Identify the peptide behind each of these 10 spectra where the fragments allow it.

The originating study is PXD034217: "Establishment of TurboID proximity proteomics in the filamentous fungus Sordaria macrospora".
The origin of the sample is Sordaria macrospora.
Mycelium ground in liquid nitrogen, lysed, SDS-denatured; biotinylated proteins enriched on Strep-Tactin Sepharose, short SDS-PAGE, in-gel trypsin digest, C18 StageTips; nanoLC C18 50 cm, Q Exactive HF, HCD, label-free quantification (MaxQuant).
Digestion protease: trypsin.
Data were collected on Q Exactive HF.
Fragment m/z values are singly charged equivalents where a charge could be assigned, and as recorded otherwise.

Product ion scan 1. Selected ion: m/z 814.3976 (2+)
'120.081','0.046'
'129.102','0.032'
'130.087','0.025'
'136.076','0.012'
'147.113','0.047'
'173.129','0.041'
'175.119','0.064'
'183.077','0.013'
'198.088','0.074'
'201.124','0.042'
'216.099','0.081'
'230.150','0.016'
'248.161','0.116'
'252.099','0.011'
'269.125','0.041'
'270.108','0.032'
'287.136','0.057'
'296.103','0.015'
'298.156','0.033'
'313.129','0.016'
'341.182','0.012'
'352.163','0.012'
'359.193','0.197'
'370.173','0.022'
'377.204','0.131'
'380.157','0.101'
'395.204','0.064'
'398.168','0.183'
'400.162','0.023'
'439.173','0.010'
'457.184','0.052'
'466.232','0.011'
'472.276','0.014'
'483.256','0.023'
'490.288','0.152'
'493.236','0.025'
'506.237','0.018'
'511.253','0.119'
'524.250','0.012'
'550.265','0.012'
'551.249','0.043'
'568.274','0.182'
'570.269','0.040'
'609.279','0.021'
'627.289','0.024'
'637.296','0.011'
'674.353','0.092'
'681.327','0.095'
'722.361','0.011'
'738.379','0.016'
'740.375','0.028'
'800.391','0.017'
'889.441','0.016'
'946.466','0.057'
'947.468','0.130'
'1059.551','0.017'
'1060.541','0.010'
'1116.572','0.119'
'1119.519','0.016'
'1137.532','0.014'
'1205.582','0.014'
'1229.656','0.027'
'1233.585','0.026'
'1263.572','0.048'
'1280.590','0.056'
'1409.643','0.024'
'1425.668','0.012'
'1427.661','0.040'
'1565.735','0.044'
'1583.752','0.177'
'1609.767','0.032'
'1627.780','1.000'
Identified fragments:
120.081: imm F
136.076: imm Y
173.129: a2
175.119: y1
201.124: b2
395.204: y3
506.237: y4-H2O
524.250: y4
681.327: b6
800.391: y6
947.468: y7
1205.582: a10
1233.585: b10
1263.572: y10-NH3
1280.590: y10
1409.643: y11-H2O
1427.661: y11
1627.780: p
Possible identities:
1. TVFPVDFIYEGYR plus a sodium ion in place of a proton (+21.982 Da), site not determined [strong, 90%]
Protein's organism: Sordaria macrospora

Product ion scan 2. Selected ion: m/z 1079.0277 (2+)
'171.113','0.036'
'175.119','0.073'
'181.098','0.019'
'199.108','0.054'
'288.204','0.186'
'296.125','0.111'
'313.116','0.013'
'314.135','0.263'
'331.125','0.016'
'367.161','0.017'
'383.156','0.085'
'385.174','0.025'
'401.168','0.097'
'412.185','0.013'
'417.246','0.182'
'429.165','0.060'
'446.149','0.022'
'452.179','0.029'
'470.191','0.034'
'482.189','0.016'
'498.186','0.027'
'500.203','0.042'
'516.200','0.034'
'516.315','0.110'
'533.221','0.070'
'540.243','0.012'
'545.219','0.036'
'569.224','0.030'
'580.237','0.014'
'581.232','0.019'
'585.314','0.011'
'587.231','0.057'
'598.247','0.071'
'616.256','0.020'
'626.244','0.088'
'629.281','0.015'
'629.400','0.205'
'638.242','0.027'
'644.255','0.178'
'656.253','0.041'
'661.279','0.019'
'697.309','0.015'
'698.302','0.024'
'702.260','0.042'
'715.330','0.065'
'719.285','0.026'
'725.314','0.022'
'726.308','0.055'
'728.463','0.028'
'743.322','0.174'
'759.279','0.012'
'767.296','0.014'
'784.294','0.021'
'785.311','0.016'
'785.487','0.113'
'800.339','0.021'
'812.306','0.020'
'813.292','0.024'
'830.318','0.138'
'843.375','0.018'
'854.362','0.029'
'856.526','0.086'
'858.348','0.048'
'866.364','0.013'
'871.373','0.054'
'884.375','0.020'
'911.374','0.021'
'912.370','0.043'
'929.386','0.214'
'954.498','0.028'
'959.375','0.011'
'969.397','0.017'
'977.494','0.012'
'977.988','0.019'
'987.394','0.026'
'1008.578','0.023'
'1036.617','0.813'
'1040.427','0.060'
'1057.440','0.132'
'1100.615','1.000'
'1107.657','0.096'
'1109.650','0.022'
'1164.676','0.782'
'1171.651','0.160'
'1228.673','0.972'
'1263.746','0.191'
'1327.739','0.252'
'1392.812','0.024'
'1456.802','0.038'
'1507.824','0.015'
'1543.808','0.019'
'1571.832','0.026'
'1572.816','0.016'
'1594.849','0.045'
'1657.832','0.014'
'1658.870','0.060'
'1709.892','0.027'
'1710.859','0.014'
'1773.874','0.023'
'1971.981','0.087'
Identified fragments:
171.113: internal PT-CO
175.119: y1
181.098: internal PT-H2O
199.108: internal PT
288.204: y2
296.125: internal DPT-H2O
313.116: internal SS(fo)Q-H2O
314.135: internal DPT
331.125: internal SS(fo)Q
367.161: b4-H2O
385.174: b4
401.168: internal PTDS
417.246: y3
429.165: internal DPTD
446.149: internal DSS(fo)Q
482.189: b5-H2O
500.203: b5
516.315: y4
569.224: b6-H2O
587.231: b6
629.400: y5
644.255: internal PTDSS(fo)Q
702.260: b7
728.463: y6
785.487: y7
812.306: b8-H2O
813.292: b8-NH3
830.318: b8
856.526: y8
911.374: b9-H2O
929.386: b9
1036.617: y10-CH4SO
1040.427: b11-NH3
1057.440: b11
1100.615: y10
1107.657: y11-CH4SO
1164.676: y12-CH4SO
1171.651: y11
1228.673: y12
1263.746: y13-CH4SO
1327.739: y13
Possible identities:
1. ADPTDSS(fo)QVGAPM(ox)AGVLVELR [strong, 85%]
Mass error: -0.5 ppm
Protein's organism: Sordaria macrospora

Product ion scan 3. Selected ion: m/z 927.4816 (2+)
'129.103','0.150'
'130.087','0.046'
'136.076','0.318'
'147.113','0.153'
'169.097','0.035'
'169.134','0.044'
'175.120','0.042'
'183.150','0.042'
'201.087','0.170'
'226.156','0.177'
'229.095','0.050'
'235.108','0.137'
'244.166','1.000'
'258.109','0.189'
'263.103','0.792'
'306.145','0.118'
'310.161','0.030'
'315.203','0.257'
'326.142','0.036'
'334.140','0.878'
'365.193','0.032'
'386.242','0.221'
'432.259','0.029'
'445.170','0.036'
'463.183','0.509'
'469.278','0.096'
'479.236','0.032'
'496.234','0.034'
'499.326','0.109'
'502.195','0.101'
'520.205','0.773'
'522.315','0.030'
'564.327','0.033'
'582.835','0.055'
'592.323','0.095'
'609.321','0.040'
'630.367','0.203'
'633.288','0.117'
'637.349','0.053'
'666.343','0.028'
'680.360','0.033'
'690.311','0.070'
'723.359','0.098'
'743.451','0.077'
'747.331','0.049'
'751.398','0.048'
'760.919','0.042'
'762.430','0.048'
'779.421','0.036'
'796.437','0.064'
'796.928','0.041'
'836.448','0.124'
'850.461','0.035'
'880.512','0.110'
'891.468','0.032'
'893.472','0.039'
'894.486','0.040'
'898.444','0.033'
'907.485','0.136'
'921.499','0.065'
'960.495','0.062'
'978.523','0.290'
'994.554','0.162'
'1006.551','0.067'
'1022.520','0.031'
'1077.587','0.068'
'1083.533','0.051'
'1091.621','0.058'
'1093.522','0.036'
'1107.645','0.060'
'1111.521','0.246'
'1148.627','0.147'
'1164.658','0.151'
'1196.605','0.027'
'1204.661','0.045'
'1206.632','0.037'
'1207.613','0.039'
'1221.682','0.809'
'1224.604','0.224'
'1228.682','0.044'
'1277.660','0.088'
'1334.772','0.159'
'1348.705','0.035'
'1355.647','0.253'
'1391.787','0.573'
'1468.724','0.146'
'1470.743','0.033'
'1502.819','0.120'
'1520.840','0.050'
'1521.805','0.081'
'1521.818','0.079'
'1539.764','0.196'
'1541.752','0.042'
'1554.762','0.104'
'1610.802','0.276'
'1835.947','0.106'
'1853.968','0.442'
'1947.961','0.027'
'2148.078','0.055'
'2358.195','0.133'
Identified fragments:
129.103: y1-H2O
130.087: y1-NH3
136.076: imm Y
147.113: y1
169.097: internal AP
201.087: internal AE
226.156: y2-H2O
235.108: a2
244.166: y2
258.109: internal AEG
263.103: b2
306.145: a3
315.203: y3
334.140: b3
365.193: internal LNH
386.242: y4
445.170: b4-H2O
463.183: b4
496.234: internal NHIM
499.326: y5
502.195: b5-H2O
520.205: b5
582.835: y11^2
630.367: y6
633.288: b6
690.311: b7
743.451: y7
747.331: b8
760.919: y15^2
796.437: y16^2
880.512: y8
994.554: y9
1107.645: y10
1111.521: b11
1164.658: y11
1196.605: a12
1204.661: y12-NH3
1221.682: y12
1224.604: b12
1334.772: y13
1355.647: b13
1391.787: y14
1468.724: b14
1502.819: y15-H2O
1520.840: y15
1539.764: b15
1610.802: b16
1853.968: p
Possible identities:
1. (fo)-AYAEGLGGLNHIMIAAPK [strong, 90%]
Mass error: -1.0 ppm
Protein's organism: Sordaria macrospora

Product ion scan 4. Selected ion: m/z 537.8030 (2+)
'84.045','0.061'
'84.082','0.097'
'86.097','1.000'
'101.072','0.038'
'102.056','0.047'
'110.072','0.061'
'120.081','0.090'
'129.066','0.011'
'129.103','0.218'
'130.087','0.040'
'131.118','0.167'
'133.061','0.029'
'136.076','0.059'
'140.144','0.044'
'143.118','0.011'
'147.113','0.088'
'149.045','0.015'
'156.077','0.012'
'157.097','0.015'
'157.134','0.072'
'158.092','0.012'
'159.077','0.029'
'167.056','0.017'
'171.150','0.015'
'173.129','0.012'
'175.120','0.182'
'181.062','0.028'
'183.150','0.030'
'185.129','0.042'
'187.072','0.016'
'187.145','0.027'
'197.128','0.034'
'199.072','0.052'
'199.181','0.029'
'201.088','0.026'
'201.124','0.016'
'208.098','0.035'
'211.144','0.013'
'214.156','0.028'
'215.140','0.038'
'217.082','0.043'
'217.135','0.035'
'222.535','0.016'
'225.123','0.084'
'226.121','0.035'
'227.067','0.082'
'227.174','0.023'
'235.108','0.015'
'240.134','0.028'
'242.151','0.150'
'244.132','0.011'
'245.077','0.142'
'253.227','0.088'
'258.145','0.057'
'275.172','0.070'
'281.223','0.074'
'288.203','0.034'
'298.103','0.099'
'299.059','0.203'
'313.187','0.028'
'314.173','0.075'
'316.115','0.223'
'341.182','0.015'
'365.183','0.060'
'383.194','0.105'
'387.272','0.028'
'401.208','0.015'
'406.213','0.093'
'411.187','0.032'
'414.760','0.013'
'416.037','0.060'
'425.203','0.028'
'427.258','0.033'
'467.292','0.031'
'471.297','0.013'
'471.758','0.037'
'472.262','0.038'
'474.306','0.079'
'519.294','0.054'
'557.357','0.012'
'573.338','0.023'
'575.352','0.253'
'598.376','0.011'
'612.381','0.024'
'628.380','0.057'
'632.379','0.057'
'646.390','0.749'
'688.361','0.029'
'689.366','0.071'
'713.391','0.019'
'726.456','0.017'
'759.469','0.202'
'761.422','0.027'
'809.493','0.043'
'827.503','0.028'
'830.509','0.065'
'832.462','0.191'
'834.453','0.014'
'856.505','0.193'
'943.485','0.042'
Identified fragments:
84.045: imm E-H2O
84.082: imm K-NH3
86.097: imm L/I
101.072: imm Q
102.056: imm E
129.103: y1-H2O
130.087: y1-NH3
147.113: y1
214.156: a2
225.123: b2-NH3
242.151: b2
258.145: y2-NH3
275.172: y2
313.187: b3
314.173: internal AEI
406.213: y3
425.203: b4-NH3
427.258: internal AEIL
471.758: y8-H2O^2
472.262: y8-H2O^2 iso1
519.294: y4
632.379: y5
761.422: y6
832.462: y7
Possible identities:
1. LQAEILMQK at M+1 [very strong, 99%]
Protein's organism: Sordaria macrospora

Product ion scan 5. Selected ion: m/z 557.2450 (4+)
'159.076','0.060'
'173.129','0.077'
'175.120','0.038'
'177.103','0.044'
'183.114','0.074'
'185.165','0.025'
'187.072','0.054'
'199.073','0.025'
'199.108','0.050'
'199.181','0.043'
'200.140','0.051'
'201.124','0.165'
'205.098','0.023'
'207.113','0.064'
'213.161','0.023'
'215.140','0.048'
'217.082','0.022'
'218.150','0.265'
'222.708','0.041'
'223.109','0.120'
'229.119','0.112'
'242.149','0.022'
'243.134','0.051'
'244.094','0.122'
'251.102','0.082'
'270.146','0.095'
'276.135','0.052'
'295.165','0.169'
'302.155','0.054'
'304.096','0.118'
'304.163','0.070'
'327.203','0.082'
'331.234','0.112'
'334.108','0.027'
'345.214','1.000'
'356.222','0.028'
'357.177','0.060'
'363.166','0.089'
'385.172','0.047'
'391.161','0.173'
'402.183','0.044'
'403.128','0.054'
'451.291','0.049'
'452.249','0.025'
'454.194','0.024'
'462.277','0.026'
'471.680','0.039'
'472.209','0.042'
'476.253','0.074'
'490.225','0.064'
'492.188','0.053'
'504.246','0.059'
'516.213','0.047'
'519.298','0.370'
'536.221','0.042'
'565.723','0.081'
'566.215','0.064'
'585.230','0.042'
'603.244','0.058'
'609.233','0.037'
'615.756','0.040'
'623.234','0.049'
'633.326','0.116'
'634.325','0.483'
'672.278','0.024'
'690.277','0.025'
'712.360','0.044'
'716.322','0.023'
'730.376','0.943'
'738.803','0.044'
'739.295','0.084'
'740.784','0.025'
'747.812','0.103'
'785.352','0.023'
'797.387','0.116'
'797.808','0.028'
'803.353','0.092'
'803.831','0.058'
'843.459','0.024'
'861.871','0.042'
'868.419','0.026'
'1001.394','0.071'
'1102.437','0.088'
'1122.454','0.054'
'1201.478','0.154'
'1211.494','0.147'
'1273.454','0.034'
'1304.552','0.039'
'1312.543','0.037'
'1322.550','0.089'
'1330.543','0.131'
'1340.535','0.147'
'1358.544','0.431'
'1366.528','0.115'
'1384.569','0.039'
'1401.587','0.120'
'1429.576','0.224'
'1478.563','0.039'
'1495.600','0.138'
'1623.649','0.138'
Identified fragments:
200.140: y2-H2O
201.124: a2
218.150: y2
229.119: b2
244.094: internal DAG
276.135: internal AGF
302.155: internal GMI
304.096: internal DGM
331.234: y3
357.177: b4
391.161: internal DAGF
462.277: y4
476.253: a5
504.246: b5
519.298: y5
634.325: y6
738.803: y14-H2O^2
739.295: y14-NH3^2
747.812: y14^2
797.387: y7
861.871: y16^2
868.419: y8
1122.454: y10
1304.552: y12-H2O
1322.550: y12
1330.543: a13
1340.535: b13-H2O
1358.544: b13
1401.587: a14
1429.576: b14
1623.649: y15
Possible identities:
1. IDAGFVEGDTVSEAYDGMIAK with a calcium ion in place of two protons (+37.947 Da); the site is not settled [strong, 90%]
Protein's organism: Sordaria macrospora

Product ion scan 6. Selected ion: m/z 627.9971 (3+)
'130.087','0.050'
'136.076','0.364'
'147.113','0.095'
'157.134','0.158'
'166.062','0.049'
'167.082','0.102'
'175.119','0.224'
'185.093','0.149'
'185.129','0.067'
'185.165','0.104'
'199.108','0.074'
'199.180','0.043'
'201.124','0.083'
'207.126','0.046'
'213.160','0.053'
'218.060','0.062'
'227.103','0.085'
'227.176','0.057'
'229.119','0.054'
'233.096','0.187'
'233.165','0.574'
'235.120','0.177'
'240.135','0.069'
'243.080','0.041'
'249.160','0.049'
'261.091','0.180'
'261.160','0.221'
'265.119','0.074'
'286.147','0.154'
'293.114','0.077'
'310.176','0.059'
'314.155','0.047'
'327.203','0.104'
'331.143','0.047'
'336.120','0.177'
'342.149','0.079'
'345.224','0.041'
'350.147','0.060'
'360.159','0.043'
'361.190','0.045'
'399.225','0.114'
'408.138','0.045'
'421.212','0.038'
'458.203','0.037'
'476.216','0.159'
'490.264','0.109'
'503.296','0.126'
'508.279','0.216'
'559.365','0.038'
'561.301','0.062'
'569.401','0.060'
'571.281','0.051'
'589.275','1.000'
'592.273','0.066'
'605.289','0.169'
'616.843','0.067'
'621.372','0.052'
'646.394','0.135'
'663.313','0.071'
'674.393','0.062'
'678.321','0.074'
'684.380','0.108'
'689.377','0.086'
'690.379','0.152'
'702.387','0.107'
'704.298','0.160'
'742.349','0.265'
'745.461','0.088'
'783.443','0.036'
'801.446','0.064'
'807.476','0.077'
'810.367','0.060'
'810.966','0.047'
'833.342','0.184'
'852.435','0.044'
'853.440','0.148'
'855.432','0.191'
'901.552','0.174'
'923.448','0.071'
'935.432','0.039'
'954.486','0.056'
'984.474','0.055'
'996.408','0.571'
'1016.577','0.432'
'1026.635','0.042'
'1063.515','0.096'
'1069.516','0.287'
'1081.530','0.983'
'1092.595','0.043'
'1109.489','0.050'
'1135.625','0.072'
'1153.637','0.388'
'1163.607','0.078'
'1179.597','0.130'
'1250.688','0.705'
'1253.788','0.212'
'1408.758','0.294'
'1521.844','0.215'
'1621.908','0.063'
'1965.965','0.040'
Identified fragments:
130.087: y1-NH3
147.113: y1
286.147: b5-H2O^2
361.190: b3
458.203: b4-H2O
476.216: b4
490.264: y5
571.281: b5-H2O
605.289: y6
674.393: a6
684.380: b6-H2O
702.387: b6
742.349: y7
783.443: b7-H2O
801.446: b7
855.432: y8
984.474: y9
1063.515: y10-H2O
1081.530: y10
Possible identities:
1. (fo)-FKGDIIVPELHDASGQK [moderate, 75%]
2. FK(fo)GDIIVPELHDASGQK [very weak, 10%]
Same sequence; the site is what is uncertain.
Protein's organism: Sordaria macrospora

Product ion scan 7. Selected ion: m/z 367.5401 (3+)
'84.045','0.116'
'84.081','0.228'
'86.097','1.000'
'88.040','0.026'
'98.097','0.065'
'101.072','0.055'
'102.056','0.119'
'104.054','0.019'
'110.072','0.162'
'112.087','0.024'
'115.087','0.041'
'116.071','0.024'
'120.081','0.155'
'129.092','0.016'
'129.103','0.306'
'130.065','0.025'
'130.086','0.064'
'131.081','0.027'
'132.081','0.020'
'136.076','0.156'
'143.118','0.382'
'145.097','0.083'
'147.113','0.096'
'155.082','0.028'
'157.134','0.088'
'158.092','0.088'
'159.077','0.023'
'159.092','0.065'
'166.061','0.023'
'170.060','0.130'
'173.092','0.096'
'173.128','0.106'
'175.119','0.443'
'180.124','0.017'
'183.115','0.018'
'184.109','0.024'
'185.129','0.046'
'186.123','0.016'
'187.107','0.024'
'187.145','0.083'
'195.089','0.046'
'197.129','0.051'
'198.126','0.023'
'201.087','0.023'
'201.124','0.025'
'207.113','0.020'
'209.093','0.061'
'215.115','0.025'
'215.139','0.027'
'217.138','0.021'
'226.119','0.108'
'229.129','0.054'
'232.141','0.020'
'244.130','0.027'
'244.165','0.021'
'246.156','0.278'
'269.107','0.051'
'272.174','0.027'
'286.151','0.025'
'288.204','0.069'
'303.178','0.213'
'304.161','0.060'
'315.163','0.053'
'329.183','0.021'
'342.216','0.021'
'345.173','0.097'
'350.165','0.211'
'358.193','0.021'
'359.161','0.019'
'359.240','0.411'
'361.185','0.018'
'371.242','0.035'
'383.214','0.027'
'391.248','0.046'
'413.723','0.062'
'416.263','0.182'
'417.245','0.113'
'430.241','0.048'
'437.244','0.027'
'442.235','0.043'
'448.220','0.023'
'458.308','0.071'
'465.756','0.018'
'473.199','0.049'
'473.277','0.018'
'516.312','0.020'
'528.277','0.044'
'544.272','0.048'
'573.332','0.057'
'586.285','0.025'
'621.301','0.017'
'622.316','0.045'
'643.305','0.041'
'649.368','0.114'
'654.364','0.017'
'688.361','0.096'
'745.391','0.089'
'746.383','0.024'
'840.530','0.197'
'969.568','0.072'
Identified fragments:
84.081: imm K-NH3
86.097: imm L/I
88.040: imm D
112.087: imm R-NH3
143.118: a1
158.092: y1-NH3
175.119: y1
180.124: y3^2
198.126: b3-H2O^2
229.129: y2-NH3
246.156: y2
342.216: y3-NH3
359.240: y3
458.308: y4
465.756: y8^2
473.199: internal NKDD
528.277: b4
573.332: y5
643.305: b5
688.361: y6
Possible identities:
1. (cam)-LNKDDVLAR [weak, 50%]
2. LNK(cam)DDVLAR [very weak, 15%]
3. LNKD(cam)DVLAR [very weak, 10%]
Same sequence; the site is what is uncertain.

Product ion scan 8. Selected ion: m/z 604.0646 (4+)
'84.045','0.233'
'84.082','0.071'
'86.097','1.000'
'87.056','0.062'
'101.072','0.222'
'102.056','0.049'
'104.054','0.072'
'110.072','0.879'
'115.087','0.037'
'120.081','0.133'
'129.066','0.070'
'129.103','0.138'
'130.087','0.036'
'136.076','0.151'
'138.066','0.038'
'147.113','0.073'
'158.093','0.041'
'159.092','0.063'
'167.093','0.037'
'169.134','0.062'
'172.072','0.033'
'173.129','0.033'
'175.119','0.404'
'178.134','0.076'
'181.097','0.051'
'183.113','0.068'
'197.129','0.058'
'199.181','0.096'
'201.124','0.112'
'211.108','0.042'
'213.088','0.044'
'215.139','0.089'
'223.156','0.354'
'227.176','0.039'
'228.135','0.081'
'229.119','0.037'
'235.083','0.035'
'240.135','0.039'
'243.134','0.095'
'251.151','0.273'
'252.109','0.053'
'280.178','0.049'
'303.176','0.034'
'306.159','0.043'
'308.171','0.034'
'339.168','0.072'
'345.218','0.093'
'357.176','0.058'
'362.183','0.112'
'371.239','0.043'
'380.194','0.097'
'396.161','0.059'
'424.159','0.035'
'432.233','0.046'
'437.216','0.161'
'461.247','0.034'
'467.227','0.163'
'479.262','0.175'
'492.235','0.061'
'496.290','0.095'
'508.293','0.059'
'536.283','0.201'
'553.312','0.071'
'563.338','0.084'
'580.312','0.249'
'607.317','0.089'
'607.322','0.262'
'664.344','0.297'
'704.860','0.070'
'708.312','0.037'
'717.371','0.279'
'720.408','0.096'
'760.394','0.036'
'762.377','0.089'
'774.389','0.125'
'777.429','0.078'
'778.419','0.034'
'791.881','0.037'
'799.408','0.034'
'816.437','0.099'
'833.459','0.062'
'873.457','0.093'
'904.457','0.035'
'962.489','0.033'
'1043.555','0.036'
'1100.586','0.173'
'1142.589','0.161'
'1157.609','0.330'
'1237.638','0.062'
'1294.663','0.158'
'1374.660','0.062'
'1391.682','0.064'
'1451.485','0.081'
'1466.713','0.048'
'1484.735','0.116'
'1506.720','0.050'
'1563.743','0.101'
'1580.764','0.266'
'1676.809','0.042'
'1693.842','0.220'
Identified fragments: no assignments
Possible identities: unknown

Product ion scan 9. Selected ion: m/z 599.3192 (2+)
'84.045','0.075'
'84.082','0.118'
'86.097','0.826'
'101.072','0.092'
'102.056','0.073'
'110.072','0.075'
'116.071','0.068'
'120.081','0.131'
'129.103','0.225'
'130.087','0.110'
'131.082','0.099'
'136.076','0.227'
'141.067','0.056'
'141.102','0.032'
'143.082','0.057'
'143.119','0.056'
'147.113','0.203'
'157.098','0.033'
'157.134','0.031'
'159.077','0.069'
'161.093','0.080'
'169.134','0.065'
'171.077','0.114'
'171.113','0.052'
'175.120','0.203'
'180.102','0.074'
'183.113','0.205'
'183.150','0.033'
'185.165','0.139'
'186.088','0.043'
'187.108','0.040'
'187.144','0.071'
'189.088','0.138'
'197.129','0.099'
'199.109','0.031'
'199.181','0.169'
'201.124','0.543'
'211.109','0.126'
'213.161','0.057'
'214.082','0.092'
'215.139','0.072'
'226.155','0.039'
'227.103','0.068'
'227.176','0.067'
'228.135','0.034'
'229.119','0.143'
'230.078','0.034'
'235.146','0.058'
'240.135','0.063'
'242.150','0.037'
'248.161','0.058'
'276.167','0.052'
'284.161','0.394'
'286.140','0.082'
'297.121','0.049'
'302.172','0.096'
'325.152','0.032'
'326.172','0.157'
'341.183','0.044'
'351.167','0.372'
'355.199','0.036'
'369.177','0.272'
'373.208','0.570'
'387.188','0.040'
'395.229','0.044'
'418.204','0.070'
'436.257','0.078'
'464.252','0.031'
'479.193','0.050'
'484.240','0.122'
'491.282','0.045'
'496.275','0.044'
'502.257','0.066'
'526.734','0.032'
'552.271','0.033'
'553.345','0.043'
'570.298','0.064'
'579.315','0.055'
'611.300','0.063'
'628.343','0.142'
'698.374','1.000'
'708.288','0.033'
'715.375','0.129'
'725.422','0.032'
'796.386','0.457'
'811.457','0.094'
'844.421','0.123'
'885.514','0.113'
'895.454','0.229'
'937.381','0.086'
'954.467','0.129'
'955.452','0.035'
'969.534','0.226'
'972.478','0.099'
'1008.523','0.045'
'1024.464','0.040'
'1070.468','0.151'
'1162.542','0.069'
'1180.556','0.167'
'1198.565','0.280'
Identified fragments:
84.045: imm E-H2O
84.082: imm K-NH3
86.097: imm L/I
102.056: a1
129.103: y1-H2O
130.087: y1-NH3
147.113: y1
201.124: a2
211.109: b2-H2O
229.119: b2
286.140: b3
326.172: internal PVE
355.199: y3-H2O
369.177: b4-H2O
373.208: y3
387.188: b4
484.240: y4-H2O
502.257: y4
552.271: internal PVEPE
579.315: b6-H2O
698.374: y6
811.457: y7
969.534: y9
Possible identities:
1. EVGTIPVEPEK [very strong, 99%]
Mass error: -4.2 ppm
Protein's organism: Sordaria macrospora

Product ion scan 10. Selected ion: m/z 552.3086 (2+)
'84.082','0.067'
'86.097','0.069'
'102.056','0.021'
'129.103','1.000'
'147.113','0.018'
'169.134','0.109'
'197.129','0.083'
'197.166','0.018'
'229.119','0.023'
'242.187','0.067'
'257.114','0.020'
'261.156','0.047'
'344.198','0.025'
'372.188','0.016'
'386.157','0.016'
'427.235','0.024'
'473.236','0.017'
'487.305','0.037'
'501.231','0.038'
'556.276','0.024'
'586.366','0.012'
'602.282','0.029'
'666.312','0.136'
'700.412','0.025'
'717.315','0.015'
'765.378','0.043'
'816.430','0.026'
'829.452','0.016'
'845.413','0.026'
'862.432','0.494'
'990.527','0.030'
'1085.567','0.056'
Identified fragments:
84.082: imm K-NH3
86.097: imm L/I
102.056: imm E
129.103: y1-H2O
147.113: y1
242.187: b2
261.156: y2
344.198: internal PVF
372.188: y3-H2O
501.231: y4-H2O
602.282: internal PVFT(fo)E
666.312: y5
765.378: y6
845.413: y7-NH3
862.432: y7
990.527: y8
Possible identities:
1. IKPVFT(fo)ENK [strong, 90%]
Mass error: +0.4 ppm
Protein's organism: Sordaria macrospora